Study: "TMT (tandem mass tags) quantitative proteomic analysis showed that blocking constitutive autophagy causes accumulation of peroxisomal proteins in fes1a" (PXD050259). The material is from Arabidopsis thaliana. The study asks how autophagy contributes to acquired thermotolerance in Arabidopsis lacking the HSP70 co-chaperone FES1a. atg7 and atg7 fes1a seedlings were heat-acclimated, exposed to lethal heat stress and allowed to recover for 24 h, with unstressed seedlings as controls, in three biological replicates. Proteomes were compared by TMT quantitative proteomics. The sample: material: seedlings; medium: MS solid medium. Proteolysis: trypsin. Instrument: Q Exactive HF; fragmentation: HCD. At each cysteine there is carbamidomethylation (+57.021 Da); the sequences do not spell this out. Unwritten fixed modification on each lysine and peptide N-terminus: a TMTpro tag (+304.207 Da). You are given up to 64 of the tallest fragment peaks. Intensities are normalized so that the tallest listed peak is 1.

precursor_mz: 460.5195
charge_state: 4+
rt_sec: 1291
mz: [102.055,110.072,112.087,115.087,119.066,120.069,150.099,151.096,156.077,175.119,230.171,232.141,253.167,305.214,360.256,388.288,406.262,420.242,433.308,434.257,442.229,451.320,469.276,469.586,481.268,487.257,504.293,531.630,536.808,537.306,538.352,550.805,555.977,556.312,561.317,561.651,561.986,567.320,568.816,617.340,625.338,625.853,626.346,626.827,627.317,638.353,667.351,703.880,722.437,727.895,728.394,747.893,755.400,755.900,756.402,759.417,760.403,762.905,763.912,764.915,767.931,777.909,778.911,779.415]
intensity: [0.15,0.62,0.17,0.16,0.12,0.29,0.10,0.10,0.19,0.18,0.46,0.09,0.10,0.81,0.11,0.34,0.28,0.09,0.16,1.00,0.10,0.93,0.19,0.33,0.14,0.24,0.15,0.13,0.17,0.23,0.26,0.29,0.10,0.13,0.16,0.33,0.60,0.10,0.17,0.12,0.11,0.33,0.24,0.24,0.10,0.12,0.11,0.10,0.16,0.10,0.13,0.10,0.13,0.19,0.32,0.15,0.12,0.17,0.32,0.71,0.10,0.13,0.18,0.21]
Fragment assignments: 451.320 is y1 +K; 538.352 is y2 +S; 722.437 is y4 +PS; 504.293 is y6++ +ER; 568.816 is y7++ +E; 469.276 is y9+++ +LR; 434.257 is b1 +E; 481.268 is b5++; 433.308 is y1-H2O; 638.353 is y8-NH3++; 550.805 is b6-NH3++; 406.262 is a1; 102.055 is immonium E; 112.087 is immonium R-NH3; 305.214 is intact tag
Best match: ELREERPSSK
Assignment confidence: firm, 99%
Matched intensity: 33% | Cleavages seen: 7 of 9 | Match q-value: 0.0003 | Order not fixed by the main ion series: L2-R3, P7-S8